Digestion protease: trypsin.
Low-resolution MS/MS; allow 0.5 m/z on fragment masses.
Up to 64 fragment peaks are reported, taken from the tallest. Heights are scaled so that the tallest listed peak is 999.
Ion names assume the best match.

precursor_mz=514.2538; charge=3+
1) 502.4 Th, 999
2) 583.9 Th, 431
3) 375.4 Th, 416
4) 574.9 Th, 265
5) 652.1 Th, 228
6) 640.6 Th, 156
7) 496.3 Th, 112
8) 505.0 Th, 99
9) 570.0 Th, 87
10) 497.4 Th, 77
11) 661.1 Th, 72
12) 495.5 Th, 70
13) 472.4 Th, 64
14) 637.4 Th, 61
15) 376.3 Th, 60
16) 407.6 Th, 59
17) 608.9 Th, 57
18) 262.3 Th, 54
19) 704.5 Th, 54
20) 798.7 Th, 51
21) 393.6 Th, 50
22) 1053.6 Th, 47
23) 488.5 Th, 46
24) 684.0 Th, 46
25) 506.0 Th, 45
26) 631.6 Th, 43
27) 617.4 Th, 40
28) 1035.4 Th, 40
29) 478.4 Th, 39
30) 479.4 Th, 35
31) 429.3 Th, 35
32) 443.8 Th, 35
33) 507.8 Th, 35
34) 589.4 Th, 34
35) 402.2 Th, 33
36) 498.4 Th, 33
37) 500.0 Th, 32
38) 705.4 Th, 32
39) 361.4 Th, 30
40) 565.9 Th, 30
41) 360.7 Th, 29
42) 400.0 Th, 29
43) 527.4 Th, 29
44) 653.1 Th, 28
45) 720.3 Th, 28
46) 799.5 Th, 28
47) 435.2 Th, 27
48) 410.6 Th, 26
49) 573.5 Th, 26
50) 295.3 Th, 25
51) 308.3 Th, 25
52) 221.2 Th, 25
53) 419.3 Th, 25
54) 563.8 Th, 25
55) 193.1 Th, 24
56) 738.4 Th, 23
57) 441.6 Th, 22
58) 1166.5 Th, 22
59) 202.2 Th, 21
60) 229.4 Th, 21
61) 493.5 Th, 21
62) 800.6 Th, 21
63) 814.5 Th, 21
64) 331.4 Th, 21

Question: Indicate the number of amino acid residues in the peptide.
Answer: The peptide is 14 residues long.

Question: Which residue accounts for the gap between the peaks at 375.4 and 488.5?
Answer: The step is 113.1; leucine or isoleucine (L/I) has residue mass 113.1 and matches it.

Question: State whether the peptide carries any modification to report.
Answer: No, none.

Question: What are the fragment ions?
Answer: 221.2 is b2, 262.3 is y2, 308.3 is b3, 375.4 is y3, 376.3 is y3 isotope, 419.3 is b8²⁺, 488.5 is y4, 527.4 is b10²⁺, 574.9 is b11-H2O²⁺, 583.9 is b11²⁺, 589.4 is y5, 617.4 is y11²⁺, 637.4 is b6, 640.6 is b12²⁺, 652.1 is y12-H2O²⁺, 661.1 is y12²⁺, 684.0 is b13²⁺, 704.5 is y6, 705.4 is y6 isotope, 738.4 is b7, 1053.6 is b10

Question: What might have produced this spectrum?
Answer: GYSAEETVDTILSR
Certainty: confident

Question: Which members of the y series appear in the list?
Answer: y2, y3, y4, y5, y6, y11 and y12.